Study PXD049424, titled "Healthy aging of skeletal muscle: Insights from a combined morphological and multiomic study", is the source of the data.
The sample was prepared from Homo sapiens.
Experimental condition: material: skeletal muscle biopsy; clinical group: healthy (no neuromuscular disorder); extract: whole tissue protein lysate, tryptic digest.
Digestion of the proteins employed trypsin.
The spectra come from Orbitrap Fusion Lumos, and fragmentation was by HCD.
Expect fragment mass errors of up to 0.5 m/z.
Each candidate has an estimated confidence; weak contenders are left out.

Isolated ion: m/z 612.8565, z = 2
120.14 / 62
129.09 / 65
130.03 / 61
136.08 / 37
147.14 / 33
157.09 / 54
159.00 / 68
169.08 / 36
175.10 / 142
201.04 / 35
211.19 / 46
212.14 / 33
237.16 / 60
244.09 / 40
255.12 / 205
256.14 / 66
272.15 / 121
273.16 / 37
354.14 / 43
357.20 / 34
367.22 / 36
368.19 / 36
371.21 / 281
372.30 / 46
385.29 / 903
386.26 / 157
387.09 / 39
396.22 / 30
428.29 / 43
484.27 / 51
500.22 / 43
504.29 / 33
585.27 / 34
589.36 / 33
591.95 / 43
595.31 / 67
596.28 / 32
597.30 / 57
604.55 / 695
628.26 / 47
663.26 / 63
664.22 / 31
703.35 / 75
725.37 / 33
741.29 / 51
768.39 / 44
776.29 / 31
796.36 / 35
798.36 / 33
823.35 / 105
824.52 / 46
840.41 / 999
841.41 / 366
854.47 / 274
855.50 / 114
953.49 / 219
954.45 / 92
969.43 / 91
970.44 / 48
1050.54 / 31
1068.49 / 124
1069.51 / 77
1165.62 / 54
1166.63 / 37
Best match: RVDLIQDLPR 99%
Mods: none; Theoretical neutral mass: 1223.6986 Da; Mass error: -0.1 ppm; Share of listed intensity explained: 70%; Backbone bonds with an ion: 9 of 9; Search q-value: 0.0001; Source protein: Titin (TTN, Q8WZ42); Location: 18881-18890; Order not fixed by the main ion series: none
Peaks accounted for:
175.10	y1
272.15	y2
385.29	y3
500.22	y4
628.26	y5
741.29	y6
854.47	y7
969.43	y8
1068.49	y9
256.14	b2
371.21	b3
484.27	b4
597.30	b5
725.37	b6
840.41	b7
953.49	b8
157.09	y1-H2O
255.12	y2-NH3
367.22	y3-H2O
354.14	b3-NH3
823.35	b7-NH3
129.09	a1
372.30	b3 iso1
386.26	y3 iso1
824.52	b7-NH3 iso1
841.41	b7 iso1
855.50	y7 iso1
954.45	b8 iso1
970.44	y8 iso1
1069.51	y9 iso1